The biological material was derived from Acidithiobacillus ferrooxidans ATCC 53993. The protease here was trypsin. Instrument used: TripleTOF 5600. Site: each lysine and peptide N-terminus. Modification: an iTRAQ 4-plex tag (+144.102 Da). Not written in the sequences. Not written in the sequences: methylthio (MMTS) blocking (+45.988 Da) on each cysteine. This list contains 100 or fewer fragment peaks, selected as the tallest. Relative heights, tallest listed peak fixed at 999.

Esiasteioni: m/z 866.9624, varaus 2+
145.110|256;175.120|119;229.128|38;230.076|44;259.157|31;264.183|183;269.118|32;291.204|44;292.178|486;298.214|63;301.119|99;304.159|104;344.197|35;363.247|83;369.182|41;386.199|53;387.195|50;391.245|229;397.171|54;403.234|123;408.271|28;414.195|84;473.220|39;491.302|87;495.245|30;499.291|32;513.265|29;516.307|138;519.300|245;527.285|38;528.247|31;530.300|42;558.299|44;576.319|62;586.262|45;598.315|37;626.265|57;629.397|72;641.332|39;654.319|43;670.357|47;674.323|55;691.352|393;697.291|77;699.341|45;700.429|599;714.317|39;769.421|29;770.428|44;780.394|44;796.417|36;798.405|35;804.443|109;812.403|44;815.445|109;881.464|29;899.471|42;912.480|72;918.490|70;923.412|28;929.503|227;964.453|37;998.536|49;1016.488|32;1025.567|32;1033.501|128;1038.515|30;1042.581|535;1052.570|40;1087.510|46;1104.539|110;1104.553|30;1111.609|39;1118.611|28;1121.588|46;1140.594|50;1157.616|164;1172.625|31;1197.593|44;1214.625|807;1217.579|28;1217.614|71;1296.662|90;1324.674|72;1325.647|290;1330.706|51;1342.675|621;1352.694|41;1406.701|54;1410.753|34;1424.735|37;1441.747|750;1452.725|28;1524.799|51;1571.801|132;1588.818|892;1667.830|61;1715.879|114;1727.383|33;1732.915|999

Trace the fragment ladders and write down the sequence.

Precursor m/z 866.9624, charge 2+, neutral mass 1731.910 Da.

y ions, from the C-terminus, starting at water plus a proton (19.018):
y1 175.120: +156.102 = R
y2 304.159: +129.039 = E
y3 403.234: +99.075 = V
y4 516.307: +113.073 = L/I
y5 629.397: +113.090 = L/I
y6 700.429: +71.032 = A
y8 929.503: +229.074 = a gap, perhaps D + N
y9 1042.581: +113.078 = L/I
y10 1157.616: +115.035 = D
y11 1214.625: +57.009 = G
y12 1342.675: +128.050 = Q
y13 1441.747: +99.072 = V
What is left from the last y ion to MH+: 291.17 = F with the terminal +144.10

From the N-terminus, the b series, with one proton (1.007) as its origin:
b1 292.178: +291.171 = F with the terminal +144.10
b2 391.245: +99.067 = V
b3 519.300: +128.055 = Q
b4 576.319: +57.019 = G
b5 691.352: +115.033 = D
b6 804.443: +113.091 = L/I
b7 918.490: +114.047 = N
b8 1033.501: +115.011 = D
b9 1104.539: +71.038 = A
b10 1217.614: +113.075 = L/I
b11 1330.706: +113.092 = L/I
From the final b ion to the whole peptide (MH+ minus water): 384.20 = residues not identified by this step

It matches FVQGDINDALLVER, which is 1731.928 Da by calculation. The steps do not tell L from I, so the letters chosen there are not shown by the ladders.

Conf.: very strong, 99%
Fragment annotation:
175.120 y1
304.159 y2
403.234 y3
516.307 y4
629.397 y5
700.429 y6
929.503 y8
1042.581 y9
1157.616 y10
1214.625 y11
1342.675 y12
1441.747 y13
292.178 b1
391.245 b2
519.300 b3
576.319 b4
691.352 b5
804.443 b6
918.490 b7
1033.501 b8
1104.539 b9
1217.614 b10
1330.706 b11
386.199 y3-NH3
499.291 y4-NH3
912.480 y8-NH3
1025.567 y9-NH3
1140.594 y10-NH3
1197.593 y11-NH3
1324.674 y12-H2O
1325.647 y12-NH3
1424.735 y13-NH3
674.323 b5-NH3
1016.488 b8-NH3
1087.510 b9-NH3
264.183 a1
363.247 a2
491.302 a3
230.076 internal ND
414.195 internal QGDI
145.110 cleaved tag